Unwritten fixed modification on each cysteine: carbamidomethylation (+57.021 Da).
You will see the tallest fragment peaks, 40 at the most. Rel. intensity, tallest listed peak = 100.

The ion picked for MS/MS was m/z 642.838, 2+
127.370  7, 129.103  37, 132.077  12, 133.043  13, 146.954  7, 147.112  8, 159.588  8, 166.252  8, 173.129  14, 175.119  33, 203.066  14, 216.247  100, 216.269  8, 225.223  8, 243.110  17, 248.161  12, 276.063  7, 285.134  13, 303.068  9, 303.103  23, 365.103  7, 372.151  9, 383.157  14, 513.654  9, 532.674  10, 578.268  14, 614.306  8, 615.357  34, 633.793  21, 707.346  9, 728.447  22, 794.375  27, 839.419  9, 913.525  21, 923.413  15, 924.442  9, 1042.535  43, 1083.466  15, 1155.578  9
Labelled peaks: {"147.11": "y1", "615.36": "y6", "728.45": "y7", "913.53": "y9", "243.11": "b2", "372.15": "b3", "129.10": "y1-H2O"}
Top candidate: NQEGQISGARPK, probability 90%
Elemental formula: C52H89N19O19; Calculated monoisotopic mass: 1283.6582 Da; Matched intensity: 22%; Bonds covered: 5 of 11; From protein: BTB/POZ domain-containing protein 8 (BTBD8, Q5XKL5); Protein positions: 683-694; Measured neutral mass: 1283.661 Da

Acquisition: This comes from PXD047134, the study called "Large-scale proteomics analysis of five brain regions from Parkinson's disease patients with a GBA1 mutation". The biological source of the sample is Homo sapiens. The sample: material: brain tissue; clinical group: idiopathic Parkinson's disease. Proteins were cut into peptides with trypsin. Instrument = Q Exactive HF; fragmentation = HCD.